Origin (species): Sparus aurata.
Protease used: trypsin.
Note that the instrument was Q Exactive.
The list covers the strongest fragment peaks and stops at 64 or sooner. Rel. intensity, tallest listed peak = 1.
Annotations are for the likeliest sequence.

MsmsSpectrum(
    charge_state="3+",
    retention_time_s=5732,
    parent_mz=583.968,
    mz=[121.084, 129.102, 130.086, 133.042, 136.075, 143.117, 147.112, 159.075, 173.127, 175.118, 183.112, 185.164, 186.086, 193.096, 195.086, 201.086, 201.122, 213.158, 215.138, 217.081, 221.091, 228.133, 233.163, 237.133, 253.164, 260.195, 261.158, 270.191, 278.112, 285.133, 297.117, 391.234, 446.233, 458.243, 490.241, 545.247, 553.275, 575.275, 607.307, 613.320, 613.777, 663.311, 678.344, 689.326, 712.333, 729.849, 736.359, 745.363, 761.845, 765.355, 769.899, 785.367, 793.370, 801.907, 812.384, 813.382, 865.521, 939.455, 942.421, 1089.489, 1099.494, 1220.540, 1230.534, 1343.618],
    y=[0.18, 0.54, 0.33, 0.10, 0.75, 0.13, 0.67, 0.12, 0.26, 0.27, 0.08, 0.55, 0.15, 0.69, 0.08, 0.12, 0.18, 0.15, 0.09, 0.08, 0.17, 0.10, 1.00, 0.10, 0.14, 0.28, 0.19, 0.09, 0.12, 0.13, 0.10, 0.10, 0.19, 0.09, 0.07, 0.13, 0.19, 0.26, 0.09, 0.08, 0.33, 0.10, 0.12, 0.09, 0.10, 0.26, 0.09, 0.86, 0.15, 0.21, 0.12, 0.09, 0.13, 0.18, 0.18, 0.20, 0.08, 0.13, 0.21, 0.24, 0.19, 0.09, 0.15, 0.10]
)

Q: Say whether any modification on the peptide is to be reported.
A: No modifications to list.

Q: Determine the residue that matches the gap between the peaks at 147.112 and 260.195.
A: Gap 113.083: leucine or isoleucine (L/I), residue mass 113.084.

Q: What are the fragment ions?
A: [(147.112, "y1"), (260.195, "y2"), (391.234, "y3"), (607.307, "y5"), (678.344, "y6"), (793.370, "y7"), (1220.540, "y12"), (745.363, "y14^2"), (801.907, "y15^2"), (261.158, "b2"), (129.102, "y1-18"), (130.086, "y1-17"), (736.359, "y14-18^2"), (233.163, "a2")]

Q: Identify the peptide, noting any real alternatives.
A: FILRPGGSEDASEMLK, very high, 99%
Likely interfering peptide: GYGFVHFETHEAAER, 3+, precursor 583.94. Ions: y1 175.118, b2 221.091, b3 278.112, y4 446.233, y5 575.275, y6 712.333, y7 813.382, y8 942.421, y9 1089.489